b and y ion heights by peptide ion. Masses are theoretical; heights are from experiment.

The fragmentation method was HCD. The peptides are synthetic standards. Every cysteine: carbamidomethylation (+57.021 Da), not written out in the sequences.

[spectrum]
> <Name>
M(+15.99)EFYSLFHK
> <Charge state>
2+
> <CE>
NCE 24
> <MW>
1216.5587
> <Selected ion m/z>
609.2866
Peak m/z,relative abundance,annotation
147.113,13,y1
277.085,68,b2
284.172,23,y2
424.154,59,b3
431.240,14,y3
471.248,7,y7(2+)
535.769,2,y8(2+)
536.234,6,b8(2+)
544.324,9,y4
587.217,9,b4
631.356,44,y5
674.249,2,b5
794.420,73,y6
941.488,100,y7
1070.531,15,y8
1071.460,15,b8

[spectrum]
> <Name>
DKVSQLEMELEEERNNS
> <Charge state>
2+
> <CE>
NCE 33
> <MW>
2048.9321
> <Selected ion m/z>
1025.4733
Peak m/z,relative abundance,annotation
244.129,100,b2
343.198,93,b3
430.230,22,b4
490.237,41,y4
558.288,19,b5
619.279,41,y5
671.372,29,b6
748.322,37,y6
800.415,20,b7
858.909,11,b14(2+)
877.365,42,y7
967.960,13,y16(2+)
972.952,9,b16(2+)
990.449,66,y8
1119.491,54,y9
1250.532,64,y10
1379.574,66,y11
1492.658,38,y12
1620.717,11,y13

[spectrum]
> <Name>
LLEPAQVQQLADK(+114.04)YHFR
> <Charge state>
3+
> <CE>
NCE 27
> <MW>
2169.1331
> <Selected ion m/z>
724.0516
Peak m/z,relative abundance,annotation
175.119,4,y1
227.175,30,b2
322.187,4,y2
356.218,9,b3
459.246,4,y3
490.241,1,y6(2+)
525.759,2,y7(2+)
582.301,2,y8(2+)
622.310,3,y4
646.331,2,y9(2+)
710.360,7,y10(2+)
759.894,12,y11(2+)
823.924,7,y12(2+)
859.442,9,y13(2+)
864.448,6,y5
879.493,1,b8
907.968,100,y14(2+)
972.490,25,y15(2+)
979.474,4,y6
1029.032,5,y16(2+)
1050.512,7,y7
1163.596,4,y8
1291.654,3,y9
1419.713,4,y10
1518.781,1,y11

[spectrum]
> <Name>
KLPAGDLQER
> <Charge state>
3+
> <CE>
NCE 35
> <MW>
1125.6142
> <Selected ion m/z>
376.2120
Peak m/z,relative abundance,annotation
175.119,100,y1
242.186,9,b2
304.162,42,y2
339.239,8,b3
410.276,5,b4
432.220,75,y3
467.298,4,b5
499.767,2,y9(2+)
545.304,35,y4
582.325,23,b6
660.331,6,y5
717.353,6,y6

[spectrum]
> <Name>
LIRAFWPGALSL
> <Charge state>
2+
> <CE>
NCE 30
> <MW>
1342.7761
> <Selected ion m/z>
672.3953
Peak m/z,relative abundance,annotation
132.102,14,y1
219.134,81,y2
227.175,12,b2
332.218,11,y3
383.277,7,b3
442.761,11,b7(2+)
471.271,24,b8(2+)
506.790,62,b9(2+)
557.329,52,y6
563.332,8,b10(2+)
601.382,27,b5
606.848,14,b11(2+)
743.409,7,y7
787.461,93,b6
941.536,17,b8
1012.573,100,b9
1125.657,47,b10

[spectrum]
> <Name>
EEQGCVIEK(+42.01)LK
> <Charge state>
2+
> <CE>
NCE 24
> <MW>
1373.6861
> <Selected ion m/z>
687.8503
Peak m/z,relative abundance,annotation
147.113,27,y1
259.092,13,b2
260.197,19,y2
387.151,9,b3
430.302,26,y3
444.173,4,b4
466.268,7,y7(2+)
494.778,2,y8(2+)
558.808,57,y9(2+)
559.345,68,y4
604.203,4,b5
623.329,4,y10(2+)
672.429,100,y5
703.272,6,b6
771.497,65,y6
816.356,4,b7
931.528,28,y7
988.550,98,y8
1115.504,5,b9
1116.608,22,y9

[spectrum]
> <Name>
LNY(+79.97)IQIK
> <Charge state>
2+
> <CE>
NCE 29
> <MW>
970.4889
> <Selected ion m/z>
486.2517
Peak m/z,relative abundance,annotation
147.113,15,y1
228.134,17,b2
260.197,13,y2
388.255,10,y3
429.710,7,y6(2+)
471.164,21,b3
501.340,18,y4
584.248,6,b4
712.307,10,b5
744.369,56,y5
825.391,2,b6
858.412,100,y6